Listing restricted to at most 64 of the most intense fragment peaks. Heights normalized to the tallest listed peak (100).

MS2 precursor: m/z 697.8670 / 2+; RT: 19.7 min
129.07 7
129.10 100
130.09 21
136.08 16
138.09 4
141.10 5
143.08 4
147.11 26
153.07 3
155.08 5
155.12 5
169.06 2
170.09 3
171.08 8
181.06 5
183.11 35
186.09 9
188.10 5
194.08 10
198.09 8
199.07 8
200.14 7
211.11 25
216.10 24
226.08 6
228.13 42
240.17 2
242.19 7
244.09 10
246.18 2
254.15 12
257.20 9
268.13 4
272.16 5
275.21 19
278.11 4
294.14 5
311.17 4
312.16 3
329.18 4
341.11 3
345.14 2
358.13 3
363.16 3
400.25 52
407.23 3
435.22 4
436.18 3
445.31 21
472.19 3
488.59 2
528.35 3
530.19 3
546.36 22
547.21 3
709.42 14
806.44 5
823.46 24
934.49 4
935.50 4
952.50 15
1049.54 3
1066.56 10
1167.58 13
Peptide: LNTNENYTGLKK (99%)
PTMs: none; Calculated monoisotopic mass: 1393.7201 Da; Precursor mass error: -0.5 ppm; Bond coverage: 9 of 11; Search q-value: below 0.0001; From protein: Lipoyl synthase (lipA, A0A0B6AIQ5); Observed mass: 1393.719 Da; Residues whose order the peaks leave open: L1-N2, G9-L10
Annotation:
129.07 7 ?
129.10 100 y1-H2O
130.09 21 y1-NH3
136.08 16 Imm-Y
138.09 4 ?
141.10 5 ?
143.08 4 ?
147.11 26 y1
153.07 3 ?
155.08 5 ?
155.12 5 ?
169.06 2 ?
170.09 3 ?
171.08 8 ?
181.06 5 ?
183.11 35 ?
186.09 9 ?
188.10 5 NT-CO internal
194.08 10 ?
198.09 8 NT-H2O internal
199.07 8 ?
200.14 7 a2
211.11 25 b2-NH3
216.10 24 NT internal
226.08 6 NE-H2O internal
228.13 42 b2
240.17 2 ?
242.19 7 LK internal
244.09 10 NE internal
246.18 2 ?
254.15 12 TGL-H2O internal
257.20 9 y2-H2O
268.13 4 ?
272.16 5 TGL internal
275.21 19 y2
278.11 4 NY internal
294.14 5 ?
311.17 4 b3-H2O
312.16 3 b3-NH3
329.18 4 b3
341.11 3 ?
345.14 2 TNE internal
358.13 3 NEN internal
363.16 3 ?
400.25 52 TGLK internal
407.23 3 ?
435.22 4 YTGL internal
436.18 3 NYTG internal
445.31 21 y4
472.19 3 ?
488.59 2 ?
528.35 3 y5-H2O
530.19 3 ?
546.36 22 y5
547.21 3 ?
709.42 14 y6
806.44 5 y7-NH3
823.46 24 y7
934.49 4 y8-H2O
935.50 4 y8-H2O 13C
952.50 15 y8
1049.54 3 ?
1066.56 10 y9
1167.58 13 ?

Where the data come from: Material from Priestia megaterium NBRC 15308 = ATCC 14581 was analysed. Experimental condition: strain: NBRC 15308 (ATCC 14581). The protein sample was treated with trypsin for digestion. Source instrument: Q Exactive.